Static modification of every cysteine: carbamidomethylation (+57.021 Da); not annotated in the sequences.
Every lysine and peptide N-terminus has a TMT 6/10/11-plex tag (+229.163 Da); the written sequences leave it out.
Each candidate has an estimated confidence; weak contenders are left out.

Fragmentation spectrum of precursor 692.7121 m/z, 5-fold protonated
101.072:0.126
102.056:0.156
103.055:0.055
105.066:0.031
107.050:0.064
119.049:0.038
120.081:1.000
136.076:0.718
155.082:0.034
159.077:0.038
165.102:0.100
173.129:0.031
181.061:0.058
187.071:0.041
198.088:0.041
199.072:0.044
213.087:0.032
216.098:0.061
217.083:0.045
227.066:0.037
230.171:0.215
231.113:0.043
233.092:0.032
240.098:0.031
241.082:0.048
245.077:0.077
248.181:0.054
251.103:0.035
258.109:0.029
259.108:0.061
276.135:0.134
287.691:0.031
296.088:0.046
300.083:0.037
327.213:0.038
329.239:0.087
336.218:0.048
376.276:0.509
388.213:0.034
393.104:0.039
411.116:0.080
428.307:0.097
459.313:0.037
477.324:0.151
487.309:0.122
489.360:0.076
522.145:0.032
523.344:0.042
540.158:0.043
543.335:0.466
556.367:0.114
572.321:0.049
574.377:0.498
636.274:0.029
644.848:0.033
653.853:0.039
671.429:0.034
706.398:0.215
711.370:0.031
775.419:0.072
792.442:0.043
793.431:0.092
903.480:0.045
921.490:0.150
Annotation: no ion series assigned
Candidate: unidentified

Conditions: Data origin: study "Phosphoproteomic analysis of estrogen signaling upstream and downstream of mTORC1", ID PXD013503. Taxonomy: Homo sapiens. Recorded for this sample: strain: MCF-7; material: cells; mixed conditions: estrogen; estrogen plus rapamycin. Instrument = Q Exactive.